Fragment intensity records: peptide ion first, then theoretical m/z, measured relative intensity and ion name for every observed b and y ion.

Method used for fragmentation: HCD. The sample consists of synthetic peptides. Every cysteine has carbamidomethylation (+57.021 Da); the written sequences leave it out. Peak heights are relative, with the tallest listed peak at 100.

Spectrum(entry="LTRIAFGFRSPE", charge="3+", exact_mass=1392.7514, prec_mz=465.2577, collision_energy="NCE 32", peak_list={148.06: (2, "y1"), 186.12: (2, "b3^2+"), 215.14: (2, "b2"), 242.67: (2, "b4^2+"), 245.11: (20, "y2"), 278.18: (4, "b5^2+"), 318.16: (1, "y5^2+"), 332.15: (5, "y3"), 346.67: (3, "y6^2+"), 371.24: (20, "b3"), 484.32: (12, "b4"), 488.25: (16, "y4"), 531.81: (17, "b9^2+"), 555.36: (67, "b5"), 575.33: (17, "b10^2+"), 590.32: (20, "y10^2+"), 635.31: (27, "y5"), 640.84: (100, "y11^2+"), 692.34: (97, "y6"), 702.43: (8, "b6"), 759.45: (8, "b7"), 839.40: (22, "y7"), 910.44: (5, "y8"), 1023.53: (2, "y9")})

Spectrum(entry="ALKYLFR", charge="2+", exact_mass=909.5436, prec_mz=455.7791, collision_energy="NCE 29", peak_list={175.12: (8, "y1"), 185.13: (9, "b2"), 313.22: (1, "b3"), 322.19: (8, "y2"), 363.72: (40, "y5^2+"), 420.26: (10, "y6^2+"), 435.27: (25, "y3"), 476.29: (5, "b4"), 589.37: (1, "b5"), 598.33: (100, "y4"), 726.43: (65, "y5"), 839.51: (3, "y6")})

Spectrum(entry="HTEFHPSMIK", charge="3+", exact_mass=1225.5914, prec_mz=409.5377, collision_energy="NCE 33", peak_list={147.11: (100, "y1"), 239.11: (49, "b2"), 260.20: (32, "y2"), 288.16: (44, "y5^2+"), 326.65: (31, "b5^2+"), 356.69: (6, "y6^2+"), 368.16: (33, "b3"), 375.17: (6, "b6^2+"), 391.24: (15, "y3"), 418.69: (87, "b7^2+"), 430.23: (6, "y7^2+"), 478.27: (47, "y4"), 484.21: (5, "b8^2+"), 515.22: (62, "b4"), 540.75: (1, "b9^2+"), 545.27: (3, "y9^2+"), 575.32: (68, "y5"), 652.28: (40, "b5"), 712.38: (3, "y6"), 859.45: (3, "y7")})

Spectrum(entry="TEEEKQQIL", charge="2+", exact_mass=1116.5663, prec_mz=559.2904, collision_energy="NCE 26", peak_list={132.10: (14, "y1"), 231.10: (70, "b2"), 245.19: (20, "y2"), 360.14: (11, "b3"), 373.17: (2, "b6^2+"), 373.24: (2, "y3"), 437.20: (57, "b7^2+"), 444.25: (2, "y7^2+"), 489.18: (10, "b4"), 493.74: (24, "b8^2+"), 501.30: (3, "y4"), 508.77: (1, "y8^2+"), 617.28: (4, "b5"), 629.40: (11, "y5"), 745.34: (13, "b6"), 758.44: (16, "y6"), 873.39: (100, "b7"), 887.48: (68, "y7"), 986.48: (19, "b8"), 1016.53: (2, "y8")})

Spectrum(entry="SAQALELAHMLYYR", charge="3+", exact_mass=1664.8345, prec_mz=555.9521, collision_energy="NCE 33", peak_list={159.08: (81, "b2"), 175.12: (28, "y1"), 287.14: (31, "b3"), 338.18: (18, "y2"), 358.17: (17, "b4"), 441.72: (69, "y6^2+"), 471.26: (1, "b5"), 477.24: (36, "y7^2+"), 501.25: (35, "y3"), 533.78: (50, "y8^2+"), 598.30: (54, "y9^2+"), 614.33: (58, "y4"), 654.84: (57, "y10^2+"), 690.36: (82, "y11^2+"), 745.37: (100, "y5"), 746.37: (94, "b13^2+"), 754.39: (14, "y12^2+"), 882.43: (75, "y6"), 953.47: (59, "y7"), 1066.55: (25, "y8"), 1195.59: (19, "y9"), 1308.68: (6, "y10")})

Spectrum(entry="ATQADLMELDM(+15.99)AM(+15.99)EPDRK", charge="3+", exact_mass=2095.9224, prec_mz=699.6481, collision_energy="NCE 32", peak_list={147.11: (27, "y1"), 173.09: (73, "b2"), 301.15: (36, "b3"), 303.21: (82, "y2"), 372.19: (18, "b4"), 505.23: (16, "y8^2+"), 515.29: (97, "y4"), 562.74: (11, "y9^2+"), 619.28: (45, "y10^2+"), 644.34: (64, "y5"), 683.80: (62, "y11^2+"), 749.32: (91, "y12^2+"), 791.37: (31, "y6"), 805.86: (37, "y13^2+"), 862.41: (49, "y7"), 898.90: (100, "y15^2+"), 1009.44: (47, "y8"), 1124.47: (53, "y9"), 1237.56: (29, "y10"), 1366.60: (15, "y11")})

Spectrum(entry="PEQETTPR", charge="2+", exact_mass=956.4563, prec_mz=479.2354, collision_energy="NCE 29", peak_list={175.12: (9, "y1"), 227.10: (56, "b2"), 272.17: (21, "y2"), 355.16: (13, "b3"), 373.22: (11, "y3"), 474.27: (34, "y4"), 484.20: (10, "b4"), 603.31: (41, "y5"), 731.37: (100, "y6"), 860.41: (65, "y7")})

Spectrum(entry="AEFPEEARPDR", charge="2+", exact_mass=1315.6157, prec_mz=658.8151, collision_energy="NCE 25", peak_list={175.12: (30, "y1"), 201.09: (11, "b2"), 307.67: (5, "y5^2+"), 348.16: (6, "b3"), 372.19: (7, "y6^2+"), 387.20: (8, "y3"), 485.24: (27, "y8^2+"), 558.78: (100, "y9^2+"), 614.34: (9, "y5"), 703.29: (5, "b6"), 743.38: (2, "y6"), 930.43: (7, "b8"), 969.47: (5, "y8"), 1142.51: (26, "b10")})

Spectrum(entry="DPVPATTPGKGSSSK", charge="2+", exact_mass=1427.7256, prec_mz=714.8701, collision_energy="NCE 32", peak_list={213.09: (26, "b2"), 234.14: (1, "y2"), 312.16: (24, "b3"), 374.20: (1, "y8^2+"), 409.21: (2, "b4"), 465.23: (2, "y5"), 475.25: (2, "y10^2+"), 510.77: (3, "y11^2+"), 559.30: (99, "y12^2+"), 608.83: (6, "y13^2+"), 650.35: (2, "y7"), 657.36: (4, "y14^2+"), 747.40: (34, "y8"), 848.45: (10, "y9"), 949.49: (13, "y10"), 1020.53: (9, "y11"), 1021.53: (3, "b11"), 1117.58: (100, "y12"), 1216.65: (2, "y13")})